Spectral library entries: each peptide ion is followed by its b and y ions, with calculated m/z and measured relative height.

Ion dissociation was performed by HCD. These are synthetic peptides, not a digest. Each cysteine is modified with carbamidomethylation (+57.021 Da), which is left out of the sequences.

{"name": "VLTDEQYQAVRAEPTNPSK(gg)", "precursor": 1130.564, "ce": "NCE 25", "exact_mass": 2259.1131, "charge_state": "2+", "ms2": [[213.160,30,"b_2"],[261.156,130,"y_1"],[348.188,30,"y_2"],[445.241,1000,"y_3"],[559.283,110,"y_4"],[686.336,90,"b_6"],[757.384,650,"y_6"],[849.399,50,"b_7"],[886.427,50,"y_7"],[916.450,50,"y_15²⁺"],[956.974,40,"b_17²⁺"],[957.464,80,"y_8"],[973.964,40,"y_16²⁺"],[977.457,50,"b_8"],[1000.490,40,"b_18²⁺"],[1024.488,160,"y_17²⁺"],[1048.495,100,"b_9"],[1081.030,30,"y_18²⁺"],[1113.565,330,"y_9"],[1147.563,60,"b_10"],[1212.633,80,"y_10"],[1283.670,180,"y_11"],[1303.664,70,"b_11"],[1374.701,70,"b_12"],[1411.729,110,"y_12"],[1503.744,450,"b_13"],[1574.792,80,"y_13"],[1702.851,60,"y_14"],[1815.887,210,"b_16"]]}

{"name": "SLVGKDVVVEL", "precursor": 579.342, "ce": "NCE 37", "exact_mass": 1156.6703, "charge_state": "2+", "ms2": [[132.102,698,"y_1"],[201.123,1000,"b_2"],[261.145,151,"y_2"],[300.192,113,"b_3"],[357.213,38,"b_4"],[360.213,57,"y_3"],[399.740,19,"b_8²⁺"],[485.308,132,"b_5"],[600.335,472,"b_6"],[699.404,924,"b_7"],[798.472,830,"b_8"],[858.493,57,"y_8"],[897.540,170,"b_9"],[957.562,38,"y_9"],[1026.583,38,"b_10"]]}

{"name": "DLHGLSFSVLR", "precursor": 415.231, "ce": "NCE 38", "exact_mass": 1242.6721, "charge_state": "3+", "ms2": [[175.119,550,"y_1"],[288.203,560,"y_2"],[366.177,350,"b_3"],[387.271,360,"y_3"],[423.199,390,"b_4"],[474.303,1000,"y_4"],[508.288,90,"y_9²⁺"],[536.283,140,"b_5"],[621.372,120,"y_5"],[623.315,100,"b_6"],[708.404,20,"y_6"]]}

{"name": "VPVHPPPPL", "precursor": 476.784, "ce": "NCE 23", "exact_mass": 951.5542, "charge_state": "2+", "ms2": [[132.102,30,"y_1"],[197.128,70,"b_2"],[229.155,510,"y_2"],[265.658,10,"b_5²⁺"],[296.197,20,"b_3"],[314.184,180,"b_6²⁺"],[326.207,180,"y_3"],[362.711,710,"b_7²⁺"],[411.237,170,"b_8²⁺"],[423.260,50,"y_4"],[427.250,1000,"y_8²⁺"],[433.256,280,"b_4"],[520.313,460,"y_5"],[530.309,60,"b_5"],[627.361,200,"b_6"],[657.372,20,"y_6"],[724.414,330,"b_7"],[756.440,130,"y_7"],[853.493,220,"y_8"]]}

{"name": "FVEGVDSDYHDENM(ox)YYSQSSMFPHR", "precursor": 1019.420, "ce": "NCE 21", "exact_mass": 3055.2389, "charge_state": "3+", "ms2": [[175.119,224,"y_1"],[247.144,672,"b_2"],[312.178,60,"y_2"],[376.187,254,"b_3"],[409.231,1000,"y_3"],[433.208,239,"b_4"],[532.277,343,"b_5"],[538.751,164,"y_9²⁺"],[556.299,418,"y_4"],[620.282,164,"y_10²⁺"],[647.304,104,"b_6"],[687.340,164,"y_5"],[701.814,75,"y_11²⁺"],[774.372,269,"y_6"],[827.820,254,"b_14²⁺"],[832.353,104,"y_13²⁺"],[861.404,418,"y_7"],[896.875,75,"y_14²⁺"],[909.352,284,"b_15²⁺"],[989.462,224,"y_8"],[990.883,164,"b_16²⁺"],[1022.917,90,"y_16²⁺"],[1034.399,134,"b_17²⁺"],[1076.494,627,"y_9"],[1098.429,90,"b_18²⁺"],[1104.449,90,"y_17²⁺"],[1141.945,134,"b_19²⁺"],[1161.963,75,"y_18²⁺"],[1205.479,239,"y_19²⁺"],[1239.557,254,"y_10"],[1262.992,552,"y_20²⁺"],[1264.512,463,"b_11"],[1312.526,75,"y_21²⁺"],[1324.515,75,"b_22²⁺"],[1341.037,373,"y_22²⁺"],[1402.621,90,"y_11"],[1405.558,522,"y_23²⁺"]]}

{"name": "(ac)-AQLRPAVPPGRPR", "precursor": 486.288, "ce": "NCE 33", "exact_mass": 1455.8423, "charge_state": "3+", "ms2": [[175.119,60,"y_1"],[242.114,120,"b_2"],[243.151,20,"y_4²⁺"],[256.153,40,"b_4²⁺"],[272.172,40,"y_2"],[291.677,150,"y_5²⁺"],[304.679,10,"b_5²⁺"],[340.204,1000,"y_6²⁺"],[355.198,10,"b_3"],[389.732,40,"b_7²⁺"],[425.256,20,"y_8²⁺"],[473.783,190,"y_9²⁺"],[485.294,50,"y_4"],[486.785,110,"b_9²⁺"],[511.299,140,"b_4"],[551.833,20,"y_10²⁺"],[582.347,430,"y_5"],[593.346,40,"b_11²⁺"],[608.375,40,"y_11²⁺"],[641.873,20,"b_12²⁺"],[672.405,50,"y_12²⁺"],[679.400,670,"y_6"],[778.468,560,"y_7"]]}

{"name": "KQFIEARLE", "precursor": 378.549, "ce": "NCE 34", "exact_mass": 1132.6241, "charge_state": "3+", "ms2": [[148.060,220,"y_1"],[257.161,130,"b_2"],[261.145,130,"y_2"],[404.229,720,"b_3"],[417.246,140,"y_3"],[437.251,20,"b_7²⁺"],[488.283,1000,"y_4"],[517.313,130,"b_4"],[617.325,840,"y_5"],[646.356,10,"b_5"],[730.409,10,"y_6"]]}

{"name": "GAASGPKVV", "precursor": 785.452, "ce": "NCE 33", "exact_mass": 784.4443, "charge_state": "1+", "ms2": [[344.156,60,"b_5"],[442.302,360,"y_4"],[499.324,210,"y_5"],[569.304,320,"b_7"],[586.356,240,"y_6"],[657.393,160,"y_7"],[668.373,1000,"b_8"]]}